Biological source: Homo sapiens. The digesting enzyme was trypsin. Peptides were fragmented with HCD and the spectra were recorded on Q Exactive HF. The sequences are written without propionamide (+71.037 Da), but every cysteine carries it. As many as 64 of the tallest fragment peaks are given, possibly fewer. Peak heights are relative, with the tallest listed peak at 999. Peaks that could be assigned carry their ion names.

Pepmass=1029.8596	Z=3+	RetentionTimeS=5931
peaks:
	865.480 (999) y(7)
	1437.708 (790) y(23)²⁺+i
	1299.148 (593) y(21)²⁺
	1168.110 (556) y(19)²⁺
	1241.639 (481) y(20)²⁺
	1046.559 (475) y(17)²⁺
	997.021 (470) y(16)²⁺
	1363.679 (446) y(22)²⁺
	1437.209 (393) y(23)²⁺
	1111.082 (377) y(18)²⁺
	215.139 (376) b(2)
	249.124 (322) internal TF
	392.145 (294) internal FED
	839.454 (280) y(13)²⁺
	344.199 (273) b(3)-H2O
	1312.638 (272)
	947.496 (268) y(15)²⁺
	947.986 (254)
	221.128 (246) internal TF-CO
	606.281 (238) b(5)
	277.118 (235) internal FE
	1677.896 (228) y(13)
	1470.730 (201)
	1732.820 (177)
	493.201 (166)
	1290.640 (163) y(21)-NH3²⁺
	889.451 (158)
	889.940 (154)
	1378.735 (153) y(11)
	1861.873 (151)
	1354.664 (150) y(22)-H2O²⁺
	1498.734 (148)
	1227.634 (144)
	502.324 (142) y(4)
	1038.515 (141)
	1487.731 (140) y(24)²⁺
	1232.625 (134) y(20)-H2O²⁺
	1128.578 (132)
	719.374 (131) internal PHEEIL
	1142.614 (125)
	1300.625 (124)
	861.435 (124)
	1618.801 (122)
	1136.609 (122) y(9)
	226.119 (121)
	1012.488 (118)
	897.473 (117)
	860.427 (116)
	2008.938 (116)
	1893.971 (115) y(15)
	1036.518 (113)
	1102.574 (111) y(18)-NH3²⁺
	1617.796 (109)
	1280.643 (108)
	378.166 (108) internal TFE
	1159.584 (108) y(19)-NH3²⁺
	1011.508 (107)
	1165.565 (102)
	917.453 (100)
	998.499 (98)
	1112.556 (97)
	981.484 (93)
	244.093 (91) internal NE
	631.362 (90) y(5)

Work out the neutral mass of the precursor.
3086.557 Da, calculated as (m/z − 1.00728) × 3.

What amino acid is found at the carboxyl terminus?
Lysine (K)

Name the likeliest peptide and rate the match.
ITFEDFNEVVTDWILERDPHEEILK
ID confidence: good
Alternative assignments: nothing close